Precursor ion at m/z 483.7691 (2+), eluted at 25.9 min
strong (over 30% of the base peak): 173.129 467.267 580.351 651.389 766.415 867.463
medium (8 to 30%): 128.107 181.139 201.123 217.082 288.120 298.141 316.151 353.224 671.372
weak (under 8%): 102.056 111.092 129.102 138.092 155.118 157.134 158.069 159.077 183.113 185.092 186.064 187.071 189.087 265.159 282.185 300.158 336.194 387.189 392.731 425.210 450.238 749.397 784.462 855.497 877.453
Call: VTDALNATR(+6.02), secure, 99%
Theoretical neutral mass: 965.5237 Da
Precursor error: -0.1 ppm
Share of listed intensity explained: 82%
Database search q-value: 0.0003
Protein's organism: Homo sapiens
Neutral mass: 965.524 Da
Peak assignments:
159.077	internal DA-CO
173.129	a2
181.139	y1
183.113	b2-H2O
187.071	internal DA
189.087	internal TD-CO
201.123	b2
217.082	internal TD
265.159	y2-NH3
282.185	y2
288.120	internal TDA
298.141	b3-H2O
300.158	internal DAL
316.151	b3
336.194	y3-NH3
353.224	y3
387.189	b4
450.238	y4-NH3
467.267	y4
580.351	y5
651.389	y6
766.415	y7
867.463	y8

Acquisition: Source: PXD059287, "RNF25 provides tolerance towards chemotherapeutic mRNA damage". The sample was taken from Homo sapiens. SILAC HAP1 lysates (RIPA, 500 mM NaCl, sonication) pooled 1:1:1, acetone precipitated, trypsin digested; diGly antibody or TiO2 enrichment, SCX fractionation, StageTips; nanoLC C18 55 cm, DDA top15 HCD on Orbitrap. Experimental condition: strain: HAP1; material: cells; dose: 5 µM; time: 4 hours; extract: diGly (ubiquitin remnant) peptide enrichment. Peptides were produced with trypsin as the protease. For these measurements the instrument was Q Exactive Plus and fragmentation was done by HCD.